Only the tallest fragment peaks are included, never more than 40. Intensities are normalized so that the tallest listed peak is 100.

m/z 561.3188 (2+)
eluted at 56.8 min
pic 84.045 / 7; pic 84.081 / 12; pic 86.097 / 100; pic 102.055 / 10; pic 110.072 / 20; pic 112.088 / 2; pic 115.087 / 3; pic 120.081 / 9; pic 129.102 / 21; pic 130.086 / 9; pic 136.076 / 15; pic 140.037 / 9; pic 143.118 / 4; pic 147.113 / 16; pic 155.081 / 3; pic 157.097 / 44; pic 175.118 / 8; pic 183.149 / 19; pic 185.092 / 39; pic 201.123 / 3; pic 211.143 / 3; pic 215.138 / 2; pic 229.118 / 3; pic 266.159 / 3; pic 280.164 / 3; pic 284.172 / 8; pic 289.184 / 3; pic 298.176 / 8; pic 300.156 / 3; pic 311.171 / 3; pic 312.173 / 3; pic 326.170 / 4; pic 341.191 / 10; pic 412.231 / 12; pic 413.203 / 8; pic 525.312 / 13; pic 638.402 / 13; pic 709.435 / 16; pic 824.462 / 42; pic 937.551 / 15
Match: SPIDALLAGHK 99%
PTMs: none | Mass error: -0.9 ppm | Matched intensity: 84%
Labelled peaks:
m/z 86.097: imm L/I
m/z 157.097: a2
m/z 824.462: y8
m/z 185.092: b2
m/z 129.102: y1-H2O
m/z 110.072: imm H
m/z 183.149: int(PI-CO)
m/z 709.435: y7
m/z 147.113: y1
m/z 937.551: y9
m/z 638.402: y6
m/z 525.312: y5
m/z 84.081: imm K-NH3
m/z 412.231: y4
m/z 341.191: y3
m/z 130.086: y1-NH3
m/z 413.203: b4
m/z 284.172: y2
m/z 298.176: b3
m/z 326.170: int(PID)
m/z 300.156: int(IDA)
m/z 266.159: y2-H2O
m/z 280.164: b3-H2O
m/z 229.118: int(ID)
m/z 211.143: int(PI)
m/z 201.123: int(ID-CO)

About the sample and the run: Sample source (organism): Microbacterium sp. Protease: trypsin. Note that the instrument was Q Exactive HF.